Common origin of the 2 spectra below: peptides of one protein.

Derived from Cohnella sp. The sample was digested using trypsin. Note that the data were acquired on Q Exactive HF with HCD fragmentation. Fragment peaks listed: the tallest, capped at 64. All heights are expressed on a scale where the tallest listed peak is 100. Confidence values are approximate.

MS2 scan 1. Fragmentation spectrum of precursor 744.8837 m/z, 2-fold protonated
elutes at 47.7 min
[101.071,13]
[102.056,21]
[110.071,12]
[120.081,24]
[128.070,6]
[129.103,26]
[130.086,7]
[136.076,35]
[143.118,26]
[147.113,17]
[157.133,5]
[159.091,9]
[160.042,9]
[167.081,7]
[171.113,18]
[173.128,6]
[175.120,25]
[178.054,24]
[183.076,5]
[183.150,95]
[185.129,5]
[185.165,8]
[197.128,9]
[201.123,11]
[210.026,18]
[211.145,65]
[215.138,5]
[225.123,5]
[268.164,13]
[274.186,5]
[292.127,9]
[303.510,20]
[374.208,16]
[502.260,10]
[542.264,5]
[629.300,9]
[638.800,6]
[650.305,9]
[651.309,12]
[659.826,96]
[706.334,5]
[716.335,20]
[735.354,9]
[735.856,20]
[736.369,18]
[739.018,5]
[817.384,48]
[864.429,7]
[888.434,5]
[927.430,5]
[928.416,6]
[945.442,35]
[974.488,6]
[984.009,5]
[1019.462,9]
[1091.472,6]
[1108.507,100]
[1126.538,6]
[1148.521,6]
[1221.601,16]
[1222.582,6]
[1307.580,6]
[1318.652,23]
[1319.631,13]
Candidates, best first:
#1 AVPIYQTSSYGFR (99%)
Explained peaks:
- immonium Q, 101.071
- immonium F, 120.081
- immonium Y, 136.076
- a(2), 143.118
- b(2), 171.113
- y(1), 175.120
- int. PI-CO, 183.150
- int. VP, 197.128
- int. PI, 211.145
- b(3), 268.164
- int. YQ, 292.127
- int. PIY, 374.208
- y(4), 542.264
- y(5), 629.300
- y(11)-NH3^2, 651.309
- y(11)^2, 659.826
- y(6), 716.335
- prec-NH3^2, 736.369
- y(7), 817.384
- y(8)-H2O, 927.430
- y(8)-NH3, 928.416
- y(8), 945.442
- y(9)-NH3, 1091.472
- y(9), 1108.507
- y(10), 1221.601
- y(11), 1318.652

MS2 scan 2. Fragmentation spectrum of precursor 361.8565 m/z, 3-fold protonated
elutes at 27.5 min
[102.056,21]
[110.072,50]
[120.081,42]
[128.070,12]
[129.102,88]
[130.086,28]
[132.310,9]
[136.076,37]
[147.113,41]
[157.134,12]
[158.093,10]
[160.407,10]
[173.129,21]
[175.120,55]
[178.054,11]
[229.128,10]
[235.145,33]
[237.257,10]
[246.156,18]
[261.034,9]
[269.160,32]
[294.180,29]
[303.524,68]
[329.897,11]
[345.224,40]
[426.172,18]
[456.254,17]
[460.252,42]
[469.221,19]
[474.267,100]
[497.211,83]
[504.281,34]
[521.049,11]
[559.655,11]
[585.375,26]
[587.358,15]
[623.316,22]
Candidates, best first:
#1 HSSNALEVAR (99%)
Explained peaks:
- immonium E, 102.056
- immonium H, 110.072
- y(1)-NH3, 158.093
- y(1), 175.120
- y(2)-NH3, 229.128
- y(2), 246.156
- y(5)^2, 294.180
- y(3), 345.224
- b(4), 426.172
- y(4)-H2O, 456.254
- y(4), 474.267
- b(5), 497.211
- y(5), 587.358

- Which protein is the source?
  Homocysteine synthase (KB449_21880, A0ABT6TLA0, Cohnella hashimotonis).

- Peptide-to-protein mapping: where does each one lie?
  AVPIYQTSSYGFR (27-39), HSSNALEVAR (298-307).

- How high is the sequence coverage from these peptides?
  23 of 429 amino acid residues (5%).